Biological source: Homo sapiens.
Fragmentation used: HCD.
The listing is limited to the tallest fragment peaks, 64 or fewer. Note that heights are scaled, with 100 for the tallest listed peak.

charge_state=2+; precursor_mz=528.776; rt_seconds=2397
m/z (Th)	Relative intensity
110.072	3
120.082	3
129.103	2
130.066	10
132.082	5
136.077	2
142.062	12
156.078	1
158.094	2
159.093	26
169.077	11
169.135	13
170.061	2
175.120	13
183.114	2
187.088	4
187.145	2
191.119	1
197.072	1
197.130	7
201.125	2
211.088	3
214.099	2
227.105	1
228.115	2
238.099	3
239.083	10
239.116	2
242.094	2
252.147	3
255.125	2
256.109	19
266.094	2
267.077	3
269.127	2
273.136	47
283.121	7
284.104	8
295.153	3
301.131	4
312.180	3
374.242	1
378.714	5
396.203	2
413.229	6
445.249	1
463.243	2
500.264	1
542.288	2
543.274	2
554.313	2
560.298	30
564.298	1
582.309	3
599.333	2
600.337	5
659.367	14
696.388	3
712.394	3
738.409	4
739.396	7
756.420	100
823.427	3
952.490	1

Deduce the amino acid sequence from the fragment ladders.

Precursor record: m/z 528.776 | charge 2+ | neutral mass 1055.537 Da.

y series read C-terminus first; origin at water plus a proton (19.018):
y1 175.120: +156.102 = R
y2 312.180: +137.060 = H
y3 413.229: +101.049 = T
y4 560.298: +147.069 = F
y5 659.367: +99.069 = V
y6 756.420: +97.053 = P
The whole peptide (MH+) lies 300.12 above the last y ion, matching a gap that could be H + Y, or N + W

Putting the steps together: <gap 300.12>PVFTHR. This is not a full sequence.

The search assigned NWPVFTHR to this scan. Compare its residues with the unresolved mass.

Gap 300.12 -> NW (300.122)
Total: 1055.530 Da calculated, 1055.537 Da from the precursor.

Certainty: 0.99
Peak assignments: [(110.072, "Imm-H"), (120.082, "Imm-F"), (158.094, "y1-NH3"), (159.093, "Imm-W"), (169.135, "internal-PV-CO"), (175.120, "y1"), (197.130, "internal-PV"), (239.116, "internal-TH"), (273.136, "a2"), (283.121, "b2-H2O"), (284.104, "b2-NH3"), (295.153, "y2-NH3"), (301.131, "b2"), (312.180, "y2"), (378.714, "y6++"), (396.203, "y3-NH3"), (413.229, "y3"), (445.249, "internal-PVFT"), (463.243, "y7-NH3++"), (542.288, "y4-H2O"), (543.274, "y4-NH3"), (560.298, "y4"), (582.309, "internal-PVFTH"), (659.367, "y5"), (738.409, "y6-H2O"), (739.396, "y6-NH3"), (756.420, "y6")]